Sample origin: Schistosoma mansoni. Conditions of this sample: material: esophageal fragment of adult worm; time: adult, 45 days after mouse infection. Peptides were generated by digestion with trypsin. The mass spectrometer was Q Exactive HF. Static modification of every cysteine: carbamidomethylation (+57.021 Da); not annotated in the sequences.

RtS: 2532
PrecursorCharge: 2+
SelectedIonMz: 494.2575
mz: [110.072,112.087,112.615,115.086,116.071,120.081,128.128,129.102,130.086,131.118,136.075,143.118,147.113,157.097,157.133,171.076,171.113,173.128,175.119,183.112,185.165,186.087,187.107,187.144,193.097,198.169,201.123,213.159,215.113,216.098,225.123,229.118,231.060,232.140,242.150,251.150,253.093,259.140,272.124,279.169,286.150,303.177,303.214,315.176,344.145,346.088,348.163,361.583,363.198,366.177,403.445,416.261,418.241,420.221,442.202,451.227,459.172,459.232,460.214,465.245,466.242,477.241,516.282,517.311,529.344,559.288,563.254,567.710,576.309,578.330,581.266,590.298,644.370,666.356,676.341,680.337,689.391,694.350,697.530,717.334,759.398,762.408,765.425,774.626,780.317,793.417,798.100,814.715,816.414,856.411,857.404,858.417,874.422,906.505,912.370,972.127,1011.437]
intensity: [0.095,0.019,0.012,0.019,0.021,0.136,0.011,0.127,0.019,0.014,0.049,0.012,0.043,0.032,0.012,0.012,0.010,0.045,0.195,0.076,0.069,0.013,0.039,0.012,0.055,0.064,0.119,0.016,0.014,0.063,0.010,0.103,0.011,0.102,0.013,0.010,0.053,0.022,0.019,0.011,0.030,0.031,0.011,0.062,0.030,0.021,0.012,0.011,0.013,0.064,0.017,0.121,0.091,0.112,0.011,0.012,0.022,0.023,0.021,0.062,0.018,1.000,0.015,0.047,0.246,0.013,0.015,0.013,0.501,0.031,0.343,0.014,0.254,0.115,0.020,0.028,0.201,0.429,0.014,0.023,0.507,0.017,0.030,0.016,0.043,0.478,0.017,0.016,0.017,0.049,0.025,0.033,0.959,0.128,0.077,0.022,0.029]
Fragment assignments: 112.09 [imm R-17] | 175.12 [y1] | 201.12 [a2] | 229.12 [b2] | 286.15 [y2-17] | 303.18 [y2] | 344.15 [b3] | 346.09 [internal-DDD] | 416.26 [y3] | 459.17 [b4] | 529.34 [y4] | 644.37 [y5] | 759.40 [y6] | 856.41 [y7-18] | 857.40 [y7-17] | 874.42 [y7]
Leading candidate: IDDDLLQR
Confidence: 0.99
Molecular formula: C41H70N12O16
Calculated monoisotopic mass: 986.5033 Da
Error: -2.9 ppm
Explained intensity: 33%
Bond coverage: 7 of 7
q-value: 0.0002
Observed mass: 986.500 Da
Stretches of unproven order: none
Another precursor seems to contribute: SQIHDIVLVGGSTR, 3+, precursor 494.61. Ions: 216.10 [b2] | 363.20 [y3] | 420.22 [y4] | 466.24 [b4] | 477.24 [y5] | 576.31 [y6] | 581.27 [b5] | 689.39 [y7] | 694.35 [b6] | 793.42 [b7] | 906.51 [b8]